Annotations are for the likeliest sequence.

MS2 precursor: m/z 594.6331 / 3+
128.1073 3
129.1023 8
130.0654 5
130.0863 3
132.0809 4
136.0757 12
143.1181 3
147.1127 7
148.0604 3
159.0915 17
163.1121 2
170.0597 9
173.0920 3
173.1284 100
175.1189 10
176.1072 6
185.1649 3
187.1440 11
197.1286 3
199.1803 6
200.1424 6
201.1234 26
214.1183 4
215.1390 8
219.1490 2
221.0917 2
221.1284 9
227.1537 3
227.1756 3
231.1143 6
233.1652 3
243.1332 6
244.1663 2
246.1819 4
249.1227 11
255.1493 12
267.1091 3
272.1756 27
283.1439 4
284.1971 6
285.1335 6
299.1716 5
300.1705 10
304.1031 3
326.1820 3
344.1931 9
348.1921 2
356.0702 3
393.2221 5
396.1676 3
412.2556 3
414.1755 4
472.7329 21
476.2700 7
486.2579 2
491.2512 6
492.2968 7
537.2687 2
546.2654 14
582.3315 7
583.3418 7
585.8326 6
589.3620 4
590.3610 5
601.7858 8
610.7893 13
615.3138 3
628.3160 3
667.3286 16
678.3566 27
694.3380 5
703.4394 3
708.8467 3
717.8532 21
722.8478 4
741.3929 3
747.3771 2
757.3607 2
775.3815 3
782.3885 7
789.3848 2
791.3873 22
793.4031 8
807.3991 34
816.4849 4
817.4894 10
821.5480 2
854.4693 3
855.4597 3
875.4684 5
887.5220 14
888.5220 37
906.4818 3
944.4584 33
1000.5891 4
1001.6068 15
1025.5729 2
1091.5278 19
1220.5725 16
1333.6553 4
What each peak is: 173.1284 a2 | 175.1189 y1 | 187.1440 int(TI-28) | 197.1286 int(TI-18) | 201.1234 b2 | 215.1390 int(TI) | 221.1284 int(FT-28) | 231.1143 int(FT-18) | 243.1332 int(IE) | 249.1227 int(FT) | 267.1091 int(HE) | 285.1335 int(FH) | 348.1921 b3 | 393.2221 y3 | 396.1676 int(EFH-18) | 414.1755 int(EFH) | 472.7329 y8(2+) | 491.2512 int(FTIE) | 492.2968 y4 | 546.2654 y9(2+) | 601.7858 y10-18(2+) | 610.7893 y10(2+) | 667.3286 y11(2+) | 678.3566 y6 | 708.8467 y12-18(2+) | 717.8532 y12(2+) | 782.3885 y13-18(2+) | 789.3848 y7-18 | 791.3873 y13(2+) | 807.3991 y7 | 944.4584 y8 | 1091.5278 y9 | 1220.5725 y10 | 1333.6553 y11
Shortlist:
1. SLFTIEFHEGEVAFR [99%]
Mods: none
Error: -0.5 ppm
Intensity explained: 56%
Backbone bonds with an ion: 11 of 14
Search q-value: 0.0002
Neutral mass: 1780.877 Da
Order taken from the database: S1-L2, G10-E11, A13-F14

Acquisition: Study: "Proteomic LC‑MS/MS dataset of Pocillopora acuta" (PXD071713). Organism: Pocillopora acuta. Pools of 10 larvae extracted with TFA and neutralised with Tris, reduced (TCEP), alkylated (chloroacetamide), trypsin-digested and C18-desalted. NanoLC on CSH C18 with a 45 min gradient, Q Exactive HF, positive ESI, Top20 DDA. The sample: material: whole larvae (pool of 10); time: stage 4 settler. The protease used was trypsin. Run on Q Exactive HF, fragmented with HCD.